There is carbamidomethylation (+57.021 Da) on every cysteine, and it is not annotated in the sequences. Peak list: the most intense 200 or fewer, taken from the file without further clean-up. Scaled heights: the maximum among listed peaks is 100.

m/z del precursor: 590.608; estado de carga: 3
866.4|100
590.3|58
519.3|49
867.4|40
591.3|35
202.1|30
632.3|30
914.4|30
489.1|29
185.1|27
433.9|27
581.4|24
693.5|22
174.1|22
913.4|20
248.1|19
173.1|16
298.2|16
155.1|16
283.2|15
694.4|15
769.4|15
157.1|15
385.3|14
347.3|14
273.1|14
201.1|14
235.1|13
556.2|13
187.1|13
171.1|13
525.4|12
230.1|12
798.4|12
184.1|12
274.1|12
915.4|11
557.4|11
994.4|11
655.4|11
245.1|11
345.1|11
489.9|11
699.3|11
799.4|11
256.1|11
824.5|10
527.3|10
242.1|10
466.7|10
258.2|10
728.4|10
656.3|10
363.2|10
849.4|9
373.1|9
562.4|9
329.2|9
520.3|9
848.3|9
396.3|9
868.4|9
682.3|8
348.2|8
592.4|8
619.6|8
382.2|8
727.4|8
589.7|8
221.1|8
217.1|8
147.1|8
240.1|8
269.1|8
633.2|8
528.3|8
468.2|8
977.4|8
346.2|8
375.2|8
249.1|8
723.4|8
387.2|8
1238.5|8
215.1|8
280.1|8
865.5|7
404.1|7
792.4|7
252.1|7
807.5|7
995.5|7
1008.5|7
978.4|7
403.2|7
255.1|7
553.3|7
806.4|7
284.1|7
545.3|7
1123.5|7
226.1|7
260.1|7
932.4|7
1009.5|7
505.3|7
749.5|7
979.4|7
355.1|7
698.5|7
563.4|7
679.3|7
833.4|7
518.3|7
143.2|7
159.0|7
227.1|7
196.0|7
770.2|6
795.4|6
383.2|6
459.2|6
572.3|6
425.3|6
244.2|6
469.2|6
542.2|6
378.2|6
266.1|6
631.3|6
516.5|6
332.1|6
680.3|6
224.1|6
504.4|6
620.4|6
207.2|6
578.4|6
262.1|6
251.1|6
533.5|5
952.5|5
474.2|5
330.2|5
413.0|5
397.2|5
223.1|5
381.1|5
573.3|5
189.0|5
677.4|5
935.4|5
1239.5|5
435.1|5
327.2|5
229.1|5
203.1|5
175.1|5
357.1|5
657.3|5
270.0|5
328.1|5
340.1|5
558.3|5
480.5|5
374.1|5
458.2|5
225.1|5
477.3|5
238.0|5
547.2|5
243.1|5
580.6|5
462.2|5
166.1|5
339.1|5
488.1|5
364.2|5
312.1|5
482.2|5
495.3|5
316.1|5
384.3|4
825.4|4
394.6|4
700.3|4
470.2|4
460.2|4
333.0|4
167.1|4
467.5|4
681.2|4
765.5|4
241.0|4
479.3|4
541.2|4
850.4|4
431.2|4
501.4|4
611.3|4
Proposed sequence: NSATSADEQPHIGNYR(+10.01)
Conf.: 99%
Other contenders: nothing close
Modifications: a heavy SILAC label on R16
Formula: C66[13C]6H110N20[15N]4O28
Theoretical neutral mass: 1768.8004 Da
What each peak is:
185.1  y1
348.2  y2
462.2  y3
519.3  y4
632.3  y5
769.4  y6
385.3  y6++
866.4  y7
433.9  y7++
994.4  y8
1123.5  y9
562.4  y9++
1238.5  y10
699.3  y12++
202.1  b2
273.1  b3
849.4  y7-NH3
184.1  b2-H2O
256.1  b3-NH3
245.1  a3
520.3  y4 isotope
633.2  y5 isotope
770.2  y6 isotope
850.4  y7-NH3 isotope
867.4  y7 isotope
995.5  y8 isotope
1239.5  y10 isotope

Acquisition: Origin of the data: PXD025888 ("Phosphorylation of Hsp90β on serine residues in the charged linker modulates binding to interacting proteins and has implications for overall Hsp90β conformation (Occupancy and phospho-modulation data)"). Sampled organism(s): Homo sapiens. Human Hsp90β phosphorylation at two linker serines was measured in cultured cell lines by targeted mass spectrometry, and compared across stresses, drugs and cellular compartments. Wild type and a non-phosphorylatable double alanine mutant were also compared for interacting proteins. The data come from Orbitrap Fusion. Low-resolution MS/MS; allow 0.5 m/z on fragment masses.